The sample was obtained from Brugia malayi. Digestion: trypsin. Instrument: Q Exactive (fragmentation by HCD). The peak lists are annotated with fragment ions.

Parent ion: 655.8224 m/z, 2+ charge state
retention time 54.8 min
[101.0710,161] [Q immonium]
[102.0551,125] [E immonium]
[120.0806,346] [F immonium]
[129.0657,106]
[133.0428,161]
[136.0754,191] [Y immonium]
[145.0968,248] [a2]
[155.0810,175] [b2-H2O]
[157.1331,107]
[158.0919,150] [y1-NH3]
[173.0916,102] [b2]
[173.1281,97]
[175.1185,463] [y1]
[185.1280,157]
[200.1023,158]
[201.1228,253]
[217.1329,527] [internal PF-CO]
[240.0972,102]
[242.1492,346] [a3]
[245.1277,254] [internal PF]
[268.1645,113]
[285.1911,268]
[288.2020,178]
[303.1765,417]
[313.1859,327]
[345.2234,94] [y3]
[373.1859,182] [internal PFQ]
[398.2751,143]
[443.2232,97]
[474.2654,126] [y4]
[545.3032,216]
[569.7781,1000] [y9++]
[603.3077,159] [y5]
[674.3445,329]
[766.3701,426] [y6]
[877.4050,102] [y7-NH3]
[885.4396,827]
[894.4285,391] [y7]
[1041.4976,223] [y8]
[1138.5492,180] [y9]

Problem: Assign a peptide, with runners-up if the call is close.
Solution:
- TAPFQYEEAVR - 0.99

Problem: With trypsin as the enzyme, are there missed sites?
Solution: It has none.

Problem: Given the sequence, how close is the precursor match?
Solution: The error is 0.0 ppm, given a calculated m/z of 655.8224.

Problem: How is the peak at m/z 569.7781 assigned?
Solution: The peak at m/z 569.7781 is y9++: the last 9 residues (PFQYEEAVR), charge 2+.